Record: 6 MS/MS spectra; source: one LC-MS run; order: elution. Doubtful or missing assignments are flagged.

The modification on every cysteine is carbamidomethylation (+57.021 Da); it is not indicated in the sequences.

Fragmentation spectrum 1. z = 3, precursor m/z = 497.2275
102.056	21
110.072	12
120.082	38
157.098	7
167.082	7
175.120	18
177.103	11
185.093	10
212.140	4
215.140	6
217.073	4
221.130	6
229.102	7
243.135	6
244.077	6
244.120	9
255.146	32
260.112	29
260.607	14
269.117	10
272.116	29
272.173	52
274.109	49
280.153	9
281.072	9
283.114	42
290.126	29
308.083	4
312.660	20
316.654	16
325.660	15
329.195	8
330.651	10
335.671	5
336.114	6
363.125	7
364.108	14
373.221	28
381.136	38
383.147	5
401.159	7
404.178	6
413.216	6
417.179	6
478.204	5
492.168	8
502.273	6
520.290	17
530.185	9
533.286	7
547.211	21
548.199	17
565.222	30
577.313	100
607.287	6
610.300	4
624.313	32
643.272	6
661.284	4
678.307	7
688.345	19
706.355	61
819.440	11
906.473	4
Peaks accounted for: {"102.056": "imm(E)", "110.072": "imm(H)", "120.082": "imm(F)", "175.120": "y1", "244.077": "b3^2", "255.146": "y2-NH3", "272.173": "y2", "280.153": "y5-H2O^2", "373.221": "y3", "520.290": "y4", "577.313": "y5", "688.345": "y6-H2O", "706.355": "y6", "819.440": "y7", "906.473": "y8"}
Top candidate: (+42.01)-M(+15.99)CHPSIEGFTPR (99%)

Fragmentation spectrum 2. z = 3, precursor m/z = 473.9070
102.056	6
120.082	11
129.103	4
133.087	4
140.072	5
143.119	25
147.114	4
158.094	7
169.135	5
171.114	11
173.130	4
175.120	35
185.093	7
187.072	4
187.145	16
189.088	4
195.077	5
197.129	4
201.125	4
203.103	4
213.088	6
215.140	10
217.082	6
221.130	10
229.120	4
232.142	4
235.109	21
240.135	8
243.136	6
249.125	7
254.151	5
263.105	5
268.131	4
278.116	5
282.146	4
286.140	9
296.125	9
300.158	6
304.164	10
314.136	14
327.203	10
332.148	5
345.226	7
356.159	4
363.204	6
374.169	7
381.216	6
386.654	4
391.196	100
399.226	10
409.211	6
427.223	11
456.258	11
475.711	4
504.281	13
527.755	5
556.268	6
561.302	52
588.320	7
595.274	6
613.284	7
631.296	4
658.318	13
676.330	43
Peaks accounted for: {"102.056": "a1", "143.119": "internal-GL-CO", "158.094": "y1-NH3", "171.114": "internal-GL", "173.130": "internal-LS-CO", "175.120": "y1", "187.072": "internal-Q(+0.98)G", "187.145": "internal-TI-CO", "189.088": "internal-SE-CO", "197.129": "internal-TI-H2O", "201.125": "internal-LS", "203.103": "a2", "213.088": "b2-H2O", "215.140": "internal-TI", "217.082": "internal-SE", "229.120": "internal-LD", "243.136": "internal-IQ(+0.98)", "286.140": "internal-GLD", "300.158": "internal-IQ(+0.98)G", "304.164": "y2", "314.136": "b3-H2O", "332.148": "b3", "374.169": "y3-NH3", "391.196": "y3", "399.226": "internal-LDGL", "427.223": "b4-H2O", "504.281": "y4", "556.268": "b5-H2O", "561.302": "y5", "613.284": "b6-H2O", "631.296": "b6", "658.318": "y6-H2O", "676.330": "y6"}
Top candidate: ETTIQ(+0.98)GLDGLSER (99%)

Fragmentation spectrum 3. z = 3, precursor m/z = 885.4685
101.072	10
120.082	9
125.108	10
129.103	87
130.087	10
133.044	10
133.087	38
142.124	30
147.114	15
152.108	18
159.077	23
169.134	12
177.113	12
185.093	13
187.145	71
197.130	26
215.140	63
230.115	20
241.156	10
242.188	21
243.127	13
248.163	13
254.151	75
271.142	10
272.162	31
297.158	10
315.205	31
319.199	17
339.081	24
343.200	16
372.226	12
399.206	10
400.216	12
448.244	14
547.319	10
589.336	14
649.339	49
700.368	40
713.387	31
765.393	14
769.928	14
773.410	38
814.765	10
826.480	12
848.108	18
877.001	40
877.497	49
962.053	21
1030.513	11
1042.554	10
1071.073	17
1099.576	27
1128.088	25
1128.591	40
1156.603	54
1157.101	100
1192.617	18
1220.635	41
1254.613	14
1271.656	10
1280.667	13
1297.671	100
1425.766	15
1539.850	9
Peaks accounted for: {"101.072": "imm(Q)", "129.103": "y1-H2O", "130.087": "y1-NH3", "133.044": "imm(C(cam))", "147.114": "y1", "159.077": "internal-TG", "187.145": "a2", "197.130": "b2-H2O", "215.140": "b2", "230.115": "internal-TGA", "242.188": "internal-LK", "248.163": "y2", "254.151": "b3-H2O", "272.162": "b3", "315.205": "a4", "319.199": "y3", "343.200": "b4", "372.226": "a5", "400.216": "b5", "448.244": "y4", "547.319": "y5", "649.339": "y12^2", "713.387": "y13^2", "769.928": "y14^2", "773.410": "y7", "826.480": "y15^2", "877.001": "y16^2", "877.497": "y16^2+i", "962.053": "y18^2", "1030.513": "y9", "1297.671": "y12", "1425.766": "y13"}
Top candidate: LTGAGGGGCGITLLKPGLEQPEVEATK at M+1 (85%); alternatively LTGAGGGGCGITLLKPGLEQ(+0.98)PEVEATK (5%)
The extra dalton could be deamidation or an isotope peak.

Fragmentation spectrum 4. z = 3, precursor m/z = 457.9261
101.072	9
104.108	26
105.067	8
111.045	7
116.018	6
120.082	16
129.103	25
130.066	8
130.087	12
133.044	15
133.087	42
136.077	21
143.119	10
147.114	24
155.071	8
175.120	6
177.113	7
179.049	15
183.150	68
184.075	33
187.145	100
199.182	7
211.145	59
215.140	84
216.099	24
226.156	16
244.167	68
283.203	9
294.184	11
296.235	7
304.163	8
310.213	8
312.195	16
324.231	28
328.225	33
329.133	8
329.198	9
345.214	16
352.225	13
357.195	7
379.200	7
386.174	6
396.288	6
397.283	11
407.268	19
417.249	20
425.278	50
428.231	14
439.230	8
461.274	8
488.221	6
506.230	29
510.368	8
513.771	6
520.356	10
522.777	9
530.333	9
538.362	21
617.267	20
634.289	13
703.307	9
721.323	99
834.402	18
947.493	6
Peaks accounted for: {"129.103": "y1-H2O", "130.087": "y1-NH3", "133.044": "imm(C(cam))", "147.114": "y1", "183.150": "internal-IP-CO", "187.145": "a2", "211.145": "internal-IP", "215.140": "b2", "226.156": "y2-H2O", "244.167": "y2", "310.213": "b3-H2O", "324.231": "internal-IIP", "328.225": "b3", "345.214": "y3", "397.283": "a4", "407.268": "b4-H2O", "425.278": "b4", "488.221": "y4-NH3", "510.368": "a5", "513.771": "y9-H2O^2", "520.356": "b5-H2O", "522.777": "y9^2", "538.362": "b5", "617.267": "y5-NH3", "634.289": "y5", "703.307": "y6-H2O", "721.323": "y6", "834.402": "y7", "947.493": "y8"}
Top candidate: TIIPLISQ(+0.98)CTPK (99%)

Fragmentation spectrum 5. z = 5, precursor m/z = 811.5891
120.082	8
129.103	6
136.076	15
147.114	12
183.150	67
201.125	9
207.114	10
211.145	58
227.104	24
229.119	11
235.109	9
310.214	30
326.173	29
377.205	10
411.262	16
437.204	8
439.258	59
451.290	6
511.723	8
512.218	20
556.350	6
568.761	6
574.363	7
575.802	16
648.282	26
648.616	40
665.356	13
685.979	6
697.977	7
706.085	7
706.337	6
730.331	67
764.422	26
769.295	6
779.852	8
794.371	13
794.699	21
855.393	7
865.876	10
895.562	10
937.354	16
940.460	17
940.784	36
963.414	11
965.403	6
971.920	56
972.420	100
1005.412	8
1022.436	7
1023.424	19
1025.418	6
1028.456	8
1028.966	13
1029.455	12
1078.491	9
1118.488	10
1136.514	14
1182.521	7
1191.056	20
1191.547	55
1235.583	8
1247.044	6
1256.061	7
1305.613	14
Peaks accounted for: {"129.103": "y1-H2O", "136.076": "imm(Y)", "147.114": "y1", "207.114": "a2", "235.109": "b2", "310.214": "internal-LVP", "326.173": "internal-VEP", "377.205": "y3", "439.258": "internal-PIVE", "648.282": "y16^3", "648.616": "y16^3+i", "665.356": "internal-PIVEPE", "685.979": "y17^3", "779.852": "y12^2", "794.371": "y20^3", "794.699": "y20^3+i", "865.876": "y14^2", "940.460": "y24^3", "963.414": "y16-NH3^2", "971.920": "y16^2", "972.420": "y16^2+i", "1005.412": "b9-H2O", "1023.424": "b9", "1028.456": "y17^2", "1028.966": "y17^2+i", "1118.488": "b10-H2O", "1136.514": "b10", "1182.521": "y20-NH3^2", "1191.056": "y20^2", "1235.583": "b11", "1247.044": "y21-NH3^2"}
Top candidate: YASICQQN(+0.98)GLVPIVEPEVIPDGDHDLEHCQYVTEK (55%); alternatively YASICQ(+0.98)QNGLVPIVEPEVIPDGDHDLEHCQYVTEK (15%); alternatively YASICQQ(+0.98)NGLVPIVEPEVIPDGDHDLEHCQYVTEK (15%)
Too few site-determining ions to place the modification firmly.

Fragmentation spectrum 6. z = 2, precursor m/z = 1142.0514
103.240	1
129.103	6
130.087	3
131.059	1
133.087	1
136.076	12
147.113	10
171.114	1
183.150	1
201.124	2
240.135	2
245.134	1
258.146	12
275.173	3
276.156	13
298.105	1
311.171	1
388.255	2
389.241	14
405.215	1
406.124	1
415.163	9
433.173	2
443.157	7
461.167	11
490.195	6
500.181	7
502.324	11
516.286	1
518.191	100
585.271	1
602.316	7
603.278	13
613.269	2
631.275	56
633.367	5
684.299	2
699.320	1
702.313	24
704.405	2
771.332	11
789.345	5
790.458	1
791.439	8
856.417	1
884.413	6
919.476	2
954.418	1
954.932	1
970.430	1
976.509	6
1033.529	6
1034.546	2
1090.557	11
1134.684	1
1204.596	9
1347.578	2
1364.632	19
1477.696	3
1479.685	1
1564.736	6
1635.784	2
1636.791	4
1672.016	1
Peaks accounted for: {"129.103": "y1-H2O", "130.087": "y1-NH3", "136.076": "imm(Y)", "147.113": "y1", "171.114": "internal-GL", "201.124": "internal-SI", "245.134": "internal-ML", "258.146": "y2-H2O", "276.156": "y2", "298.105": "b3-NH3", "389.241": "y3", "405.215": "internal-YGLA", "461.167": "b4-NH3", "502.324": "y4", "518.191": "b5-NH3", "631.275": "b6-NH3", "633.367": "y5", "702.313": "b7-NH3", "704.405": "y6", "789.345": "b8-NH3", "791.439": "y7", "919.476": "y9", "976.509": "y10", "1033.529": "y11", "1090.557": "y12", "1204.596": "y13", "1347.578": "b14-NH3", "1364.632": "y14", "1477.696": "y15", "1564.736": "y16", "1635.784": "y17", "1636.791": "y17+i"}
Top candidate: QGEYGLASICNGGGGASAMLIQ(+0.98)K (99%)

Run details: Biological source: Homo sapiens. Sample conditions: method: Q Exactive, LC-MS/MS. Enzyme: trypsin. Method used for fragmentation: HCD.